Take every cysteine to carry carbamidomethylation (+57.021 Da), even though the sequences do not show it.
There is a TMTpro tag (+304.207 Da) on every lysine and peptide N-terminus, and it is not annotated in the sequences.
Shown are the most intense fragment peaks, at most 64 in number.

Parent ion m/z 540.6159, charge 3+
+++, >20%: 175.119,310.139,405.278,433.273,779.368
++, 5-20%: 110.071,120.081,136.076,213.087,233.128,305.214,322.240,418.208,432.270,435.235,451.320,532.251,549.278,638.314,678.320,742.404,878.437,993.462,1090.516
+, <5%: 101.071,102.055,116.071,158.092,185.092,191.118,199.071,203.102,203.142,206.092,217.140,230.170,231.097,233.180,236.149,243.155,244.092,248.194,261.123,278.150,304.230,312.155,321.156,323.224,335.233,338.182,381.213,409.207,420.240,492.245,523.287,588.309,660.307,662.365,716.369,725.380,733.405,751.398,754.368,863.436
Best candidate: QPPDVTENPYR
Confidence: 99%
Runners-up: none
Mods: only the fixed ones; Formula: C65[13C]7H111N17[15N]2O23; Calculated monoisotopic mass: 1618.8276 Da; Precursor mass error: -1.1 ppm; Share of listed intensity explained: 75%; Backbone bonds with an ion: 10 of 10; Protein: CWF19-like protein 1 (CWF19L1, Q69YN2); Location: 257-267; Neutral mass: 1618.826 Da; Order not shown by the fragments: none
Peaks accounted for:
101.071,Q immonium
102.055,E immonium
136.076,Y immonium
158.092,y1-NH3
175.119,y1
185.092,internal PD-CO
203.102,internal TE-CO
213.087,internal PD
231.097,internal TE
233.128,internal PY-CO
244.092,internal EN
261.123,internal PY
305.214,cleaved tag
310.139,internal PPD
312.155,internal PDV
321.156,y2-NH3
338.182,y2
405.278,a1
409.207,internal PPDV
418.208,y3-NH3
433.273,b1
435.235,y3
532.251,y4-NH3
549.278,y4
660.307,y5-H2O
678.320,y5
725.380,b4-NH3
742.404,b4
779.368,y6
878.437,y7
993.462,y8
1090.516,y9

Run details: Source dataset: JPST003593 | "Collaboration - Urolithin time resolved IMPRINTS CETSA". The sample originates from Homo sapiens. Recorded for this sample: strain: HEK293; material: cells; fraction: 2. Peptides were produced with trypsin as the protease. Spectra were acquired by HCD fragmentation; the instrument was Q Exactive.